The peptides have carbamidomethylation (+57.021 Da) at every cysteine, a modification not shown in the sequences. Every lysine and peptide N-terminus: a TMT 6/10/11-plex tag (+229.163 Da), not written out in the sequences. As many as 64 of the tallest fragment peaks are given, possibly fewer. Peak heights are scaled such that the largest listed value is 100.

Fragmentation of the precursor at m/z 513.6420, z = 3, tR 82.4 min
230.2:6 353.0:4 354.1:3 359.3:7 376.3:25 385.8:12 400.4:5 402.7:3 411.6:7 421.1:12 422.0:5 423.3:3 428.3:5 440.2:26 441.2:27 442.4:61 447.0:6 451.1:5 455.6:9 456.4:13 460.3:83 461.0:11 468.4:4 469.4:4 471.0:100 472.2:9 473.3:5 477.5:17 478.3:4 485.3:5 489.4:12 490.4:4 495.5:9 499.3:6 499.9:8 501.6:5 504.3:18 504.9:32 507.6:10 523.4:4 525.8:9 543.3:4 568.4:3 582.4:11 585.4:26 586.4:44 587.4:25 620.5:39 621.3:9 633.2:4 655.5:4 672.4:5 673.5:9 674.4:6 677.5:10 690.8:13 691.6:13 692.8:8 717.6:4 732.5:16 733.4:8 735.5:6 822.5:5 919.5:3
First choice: RAFLSDMIK
Certainty: 99%
Mods: only the fixed ones; Elemental formula: C64[13C]8H121N15[15N]2O17S; Theoretical neutral mass: 1537.9056 Da; Share of listed intensity explained: 30%; Bonds covered: 6 of 8; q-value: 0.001; Source protein: Lipopolysaccharide-responsive and beige-like anchor protein (LRBA, P50851); Residues: 840-848; Observed mass: 1537.904 Da; Order taken from the database: R1-F3
Annotated peaks: 376.3 (y1) | 460.3 (b6++) | 468.4 (y6++) | 489.4 (y2) | 490.4 (y2 iso1) | 507.6 (prec-H2O+++) | 525.8 (b7++) | 582.4 (b8++) | 586.4 (b3-H2O) | 620.5 (y3) | 621.3 (y3 iso1) | 717.6 (b4) | 735.5 (y4) | 822.5 (y5) | 919.5 (b6)

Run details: In terms of species, the sample is from Homo sapiens. Sample conditions: fraction: 2. Digestion protease: trypsin. Fragment spectra were generated by CID and measured on Orbitrap Fusion Lumos. Low-resolution MS/MS; allow 0.5 m/z on fragment masses.